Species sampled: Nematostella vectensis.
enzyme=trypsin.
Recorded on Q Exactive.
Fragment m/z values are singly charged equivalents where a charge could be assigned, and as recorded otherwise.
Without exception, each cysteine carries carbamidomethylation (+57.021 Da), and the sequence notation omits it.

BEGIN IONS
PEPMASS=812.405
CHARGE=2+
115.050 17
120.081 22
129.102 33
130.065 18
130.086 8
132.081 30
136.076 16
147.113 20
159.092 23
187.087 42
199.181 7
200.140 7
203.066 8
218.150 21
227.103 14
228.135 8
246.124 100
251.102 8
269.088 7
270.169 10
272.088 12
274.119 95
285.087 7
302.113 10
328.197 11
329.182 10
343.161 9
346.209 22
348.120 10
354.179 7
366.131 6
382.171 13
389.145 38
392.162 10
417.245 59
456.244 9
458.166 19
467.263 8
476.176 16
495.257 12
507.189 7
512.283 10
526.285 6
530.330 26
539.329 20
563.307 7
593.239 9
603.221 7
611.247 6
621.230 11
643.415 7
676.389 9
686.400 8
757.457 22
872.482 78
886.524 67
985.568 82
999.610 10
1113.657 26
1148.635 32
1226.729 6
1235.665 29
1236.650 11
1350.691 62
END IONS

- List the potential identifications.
  SWDSYIDNLLAQAK
Conf.: confident

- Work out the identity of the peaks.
  m/z 246.124: a2
m/z 274.119: b2
m/z 985.568: y9
m/z 872.482: y8
m/z 1350.691: y12
m/z 417.245: y4
m/z 389.145: b3
m/z 129.102: y1-H2O
m/z 1148.635: y10
m/z 1235.665: y11
m/z 530.330: y5
m/z 159.092: imm. W
m/z 346.209: y3
m/z 757.457: y7
m/z 218.150: y2
m/z 147.113: y1
m/z 458.166: b4-H2O
m/z 136.076: imm. Y
m/z 476.176: b4
m/z 328.197: y3-H2O
m/z 621.230: b5-H2O
m/z 302.113: int. WD
m/z 348.120: int. DSY-H2O
m/z 329.182: y3-NH3
m/z 456.244: int. IDNL
m/z 343.161: int. IDN
m/z 251.102: int. SY
m/z 228.135: int. NL
m/z 203.066: int. DS
m/z 130.086: y1-NH3
m/z 200.140: y2-H2O
m/z 643.415: y6
m/z 366.131: int. DSY

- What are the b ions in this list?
  b2, b3 and b4.

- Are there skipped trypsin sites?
  Missed sites: 0.

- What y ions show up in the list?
  y1, y2, y3, y4, y5, y6, y7, y8, y9, y10, y11 and y12.